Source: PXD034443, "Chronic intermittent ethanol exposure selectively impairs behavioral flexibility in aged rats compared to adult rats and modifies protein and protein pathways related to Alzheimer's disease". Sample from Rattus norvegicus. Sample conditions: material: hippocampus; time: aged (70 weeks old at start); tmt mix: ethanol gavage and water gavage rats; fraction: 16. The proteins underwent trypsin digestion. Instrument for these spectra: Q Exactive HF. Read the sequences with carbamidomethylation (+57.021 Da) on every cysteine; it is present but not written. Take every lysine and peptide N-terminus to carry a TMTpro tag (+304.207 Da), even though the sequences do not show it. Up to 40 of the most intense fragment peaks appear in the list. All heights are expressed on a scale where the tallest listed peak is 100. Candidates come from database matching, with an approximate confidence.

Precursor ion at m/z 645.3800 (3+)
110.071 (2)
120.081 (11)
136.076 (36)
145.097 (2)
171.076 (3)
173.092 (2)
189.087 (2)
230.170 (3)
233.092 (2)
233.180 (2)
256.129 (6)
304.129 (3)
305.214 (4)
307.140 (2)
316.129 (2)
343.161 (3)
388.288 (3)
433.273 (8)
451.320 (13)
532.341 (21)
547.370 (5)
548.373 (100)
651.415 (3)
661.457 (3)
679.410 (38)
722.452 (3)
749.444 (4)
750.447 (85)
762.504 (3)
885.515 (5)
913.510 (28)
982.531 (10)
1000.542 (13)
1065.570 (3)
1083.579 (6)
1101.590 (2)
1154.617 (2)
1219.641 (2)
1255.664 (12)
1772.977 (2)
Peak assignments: 451.320 is y1 +K | 548.373 is y2 +P | 661.457 is y3 +I | 762.504 is y4 +T | 433.273 is b1 +Q | 532.341 is b2 +V | 679.410 is b3 +F | 750.447 is b4 +A | 913.510 is b5 +Y | 1000.542 is b6 +S | 1101.590 is b7 +T | 982.531 is b6-H2O | 1083.579 is b7-H2O | 1154.617 is b8-H2O | 1255.664 is b9-H2O | 651.415 is a3 | 722.452 is a4 | 885.515 is a5 | 145.097 is int TA-CO | 171.076 is int ST-H2O | 173.092 is int TA | 189.087 is int ST | 120.081 is imm F | 136.076 is imm Y | 305.214 is tag ion
Call: QVFAYSTATIPK (0.99)
Modified residues: only the fixed ones; Mass error: +0.6 ppm; Intensity explained: 90%; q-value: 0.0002; Precursor neutral mass: 1933.118 Da; Stretches of unproven order: none